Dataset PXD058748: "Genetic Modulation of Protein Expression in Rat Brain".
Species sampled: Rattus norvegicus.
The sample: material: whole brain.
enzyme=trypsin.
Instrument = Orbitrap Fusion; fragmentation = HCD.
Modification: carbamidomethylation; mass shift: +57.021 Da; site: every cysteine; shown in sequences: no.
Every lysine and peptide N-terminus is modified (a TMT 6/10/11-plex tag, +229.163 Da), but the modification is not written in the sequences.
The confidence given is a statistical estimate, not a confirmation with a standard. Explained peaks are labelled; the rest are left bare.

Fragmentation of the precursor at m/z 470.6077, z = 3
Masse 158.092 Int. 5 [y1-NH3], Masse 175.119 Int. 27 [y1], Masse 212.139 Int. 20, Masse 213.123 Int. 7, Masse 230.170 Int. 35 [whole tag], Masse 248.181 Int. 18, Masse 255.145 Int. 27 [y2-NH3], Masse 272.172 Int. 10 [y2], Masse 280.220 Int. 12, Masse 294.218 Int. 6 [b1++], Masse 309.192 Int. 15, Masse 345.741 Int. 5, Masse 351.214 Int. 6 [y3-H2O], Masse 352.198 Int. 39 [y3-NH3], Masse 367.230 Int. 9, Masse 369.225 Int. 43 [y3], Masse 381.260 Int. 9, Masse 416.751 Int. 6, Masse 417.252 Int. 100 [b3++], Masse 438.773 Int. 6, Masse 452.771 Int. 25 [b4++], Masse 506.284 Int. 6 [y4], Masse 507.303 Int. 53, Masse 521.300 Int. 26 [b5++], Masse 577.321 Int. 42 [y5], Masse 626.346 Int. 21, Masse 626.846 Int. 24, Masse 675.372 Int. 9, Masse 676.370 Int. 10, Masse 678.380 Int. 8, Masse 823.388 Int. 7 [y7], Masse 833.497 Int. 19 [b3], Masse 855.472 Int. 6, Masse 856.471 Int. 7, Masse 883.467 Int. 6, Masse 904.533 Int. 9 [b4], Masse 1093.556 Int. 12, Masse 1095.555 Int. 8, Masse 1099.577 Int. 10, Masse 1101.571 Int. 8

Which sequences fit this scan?
* KMDAHPPR (confidence 0.99)

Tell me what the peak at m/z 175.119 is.
Peak m/z 175.119 -> y1: the last residue (R), charge 1+.

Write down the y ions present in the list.
y1, y2, y3, y4, y5 and y7.